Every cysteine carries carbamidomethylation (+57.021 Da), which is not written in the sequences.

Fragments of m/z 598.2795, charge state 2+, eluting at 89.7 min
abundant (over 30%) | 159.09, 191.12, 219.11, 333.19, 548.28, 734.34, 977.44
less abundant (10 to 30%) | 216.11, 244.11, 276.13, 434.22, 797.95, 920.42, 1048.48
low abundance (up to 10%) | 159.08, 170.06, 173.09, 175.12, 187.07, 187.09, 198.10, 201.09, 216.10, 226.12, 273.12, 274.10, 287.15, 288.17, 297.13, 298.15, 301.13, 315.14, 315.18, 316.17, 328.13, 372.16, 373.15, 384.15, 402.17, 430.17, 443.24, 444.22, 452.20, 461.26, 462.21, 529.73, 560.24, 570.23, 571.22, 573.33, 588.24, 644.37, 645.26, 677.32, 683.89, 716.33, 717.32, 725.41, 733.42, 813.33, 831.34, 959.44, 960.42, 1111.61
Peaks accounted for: y2 = 333.19; y4 = 548.28; y5 = 677.32; y6 = 734.34; y7 = 920.42; y8 = 977.44; y9 = 1048.48; b2 = 219.11; b3 = 276.13; y2-18 = 315.18; y2-17 = 316.17; y3-18 = 443.24; y3-17 = 444.22; y6-17 = 717.32; y7-17^2+ = 452.20; y8-18 = 959.44; y8-17 = 960.42; a2 = 191.12; int. GE-28 = 159.08; int. GE = 187.07; int. SQ = 216.10; int. GW-28 = 216.11; int. GW = 244.11; int. GES = 274.10; int. QW-28 = 287.15; int. GWG = 301.13; int. QW = 315.14; int. AGWG = 372.16; int. WGE = 373.15; int. GWGE = 430.17; immonium W = 159.09
First choice: FAGWGESQWK
Match probability: 0.99
Runners-up: none
Modifications: none
Molecular formula: C57H74N14O15
Share of listed intensity explained: 79%
Taxon: Ruegeria pomeroyi
Measured neutral mass: 1194.544 Da

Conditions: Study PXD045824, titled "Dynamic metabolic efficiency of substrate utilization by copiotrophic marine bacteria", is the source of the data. The study's record names Alteromonas macleodii and Ruegeria pomeroyi DSS-3. Experimental condition: strain: DSS-3; material: cells; medium: acetate. The peptides result from digestion with trypsin. Analysis was carried out on Orbitrap Fusion.